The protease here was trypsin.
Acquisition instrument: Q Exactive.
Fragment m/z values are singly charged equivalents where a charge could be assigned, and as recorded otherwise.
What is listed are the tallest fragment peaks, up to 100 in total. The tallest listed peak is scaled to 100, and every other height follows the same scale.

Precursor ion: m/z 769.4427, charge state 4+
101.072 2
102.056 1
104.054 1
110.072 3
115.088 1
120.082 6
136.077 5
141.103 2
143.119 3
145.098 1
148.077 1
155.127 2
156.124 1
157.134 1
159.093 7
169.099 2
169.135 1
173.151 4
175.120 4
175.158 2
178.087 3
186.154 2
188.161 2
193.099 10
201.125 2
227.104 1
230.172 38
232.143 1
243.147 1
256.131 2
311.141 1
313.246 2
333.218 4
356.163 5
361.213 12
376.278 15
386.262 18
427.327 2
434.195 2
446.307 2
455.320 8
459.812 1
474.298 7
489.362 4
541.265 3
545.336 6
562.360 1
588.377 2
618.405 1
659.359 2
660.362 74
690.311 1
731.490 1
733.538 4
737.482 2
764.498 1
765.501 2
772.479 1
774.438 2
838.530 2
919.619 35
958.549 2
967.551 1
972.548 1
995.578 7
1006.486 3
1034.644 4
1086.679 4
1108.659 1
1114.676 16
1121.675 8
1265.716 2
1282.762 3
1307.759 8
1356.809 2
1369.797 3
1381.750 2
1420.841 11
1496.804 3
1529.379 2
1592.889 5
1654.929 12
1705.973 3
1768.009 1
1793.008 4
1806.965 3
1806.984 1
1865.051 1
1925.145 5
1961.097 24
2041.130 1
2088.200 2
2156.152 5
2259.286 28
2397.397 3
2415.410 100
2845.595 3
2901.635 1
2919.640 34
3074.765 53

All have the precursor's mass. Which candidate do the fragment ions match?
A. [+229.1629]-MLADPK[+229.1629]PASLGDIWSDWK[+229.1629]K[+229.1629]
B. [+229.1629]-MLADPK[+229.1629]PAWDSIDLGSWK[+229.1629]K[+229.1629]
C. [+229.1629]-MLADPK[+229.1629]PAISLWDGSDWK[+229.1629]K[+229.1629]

Which one? A, [+229.1629]-MLADPK[+229.1629]PASLGDIWSDWK[+229.1629]K[+229.1629].

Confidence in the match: almost certain, 99%
Peak annotations:
104.05 Imm-M
141.10 int. PA-CO
159.09 Imm-W
169.10 int. PA
201.13 int. SL
230.17 intact tag
256.13 int. PAS
333.22 a1
361.21 b1
376.28 y1
427.33 int. PK[+229.1629]-CO
446.31 a2
455.32 int. PK[+229.1629]
474.30 b2
541.27 int. PASLGD
545.34 b3
660.36 b4
733.54 y2
919.62 y3
972.55 y13-NH3 2+
1034.64 y4
1086.68 a6
1114.68 b6
1121.68 y5
1265.72 y16 2+
1282.76 b8
1307.76 y6
1369.80 b9
1420.84 y7
1592.89 y9
1654.93 b12
1705.97 y10
1768.01 b13
1793.01 y11
1961.10 y13
2041.13 b15
2156.15 b16
2397.40 y15-H2O
2415.41 y15
3074.77 parent